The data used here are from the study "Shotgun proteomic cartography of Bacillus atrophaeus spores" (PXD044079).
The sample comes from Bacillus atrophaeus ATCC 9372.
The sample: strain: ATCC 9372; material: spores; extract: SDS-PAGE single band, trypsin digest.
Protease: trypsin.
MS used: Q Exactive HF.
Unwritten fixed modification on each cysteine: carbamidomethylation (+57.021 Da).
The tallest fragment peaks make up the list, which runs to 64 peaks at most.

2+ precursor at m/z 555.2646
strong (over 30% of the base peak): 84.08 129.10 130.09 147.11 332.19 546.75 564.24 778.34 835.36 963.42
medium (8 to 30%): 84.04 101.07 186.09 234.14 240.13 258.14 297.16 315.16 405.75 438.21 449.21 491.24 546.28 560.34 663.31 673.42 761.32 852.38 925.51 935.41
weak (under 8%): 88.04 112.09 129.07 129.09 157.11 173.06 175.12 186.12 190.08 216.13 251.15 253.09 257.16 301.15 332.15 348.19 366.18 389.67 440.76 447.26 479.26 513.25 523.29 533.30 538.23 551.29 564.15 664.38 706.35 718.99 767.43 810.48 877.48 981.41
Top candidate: RYEDVDGQK
ID confidence: 99%
Chemical formula: C46H72N14O18 | Calculated monoisotopic mass: 1108.5149 Da | Precursor error: -0.2 ppm | Explained intensity: 72% | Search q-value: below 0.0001 | Taxon: Bacillus atrophaeus | Neutral mass: 1108.515 Da | Stretches of unproven order: R1-E3
Fragment matches: 84.04 E-H2O immonium, 84.08 K-NH3 immonium, 88.04 D immonium, 101.07 Q immonium, 112.09 R-NH3 immonium, 129.10 y1-H2O, 130.09 y1-NH3, 147.11 y1, 173.06 int(DG), 186.09 int(GQ), 257.16 y2-H2O, 258.14 y2-NH3, 315.16 y3-NH3, 332.15 b5^2+, 332.19 y3, 389.67 b6^2+, 449.21 b3, 546.75 p-NH3^2+, 564.24 b4, 663.31 b5, 761.32 b6-NH3, 778.34 b6, 835.36 b7, 935.41 y8-H2O, 963.42 b8
Probable co-eluting peptide: GKDHLIVNSK [z=2] - 186.12 b2, 234.14 y2, 301.15 b3, 348.19 y3, 438.21 b4, 551.29 b5, 560.34 y5, 664.38 b6, 673.42 y6, 810.48 y7, 877.48 b8, 925.51 y8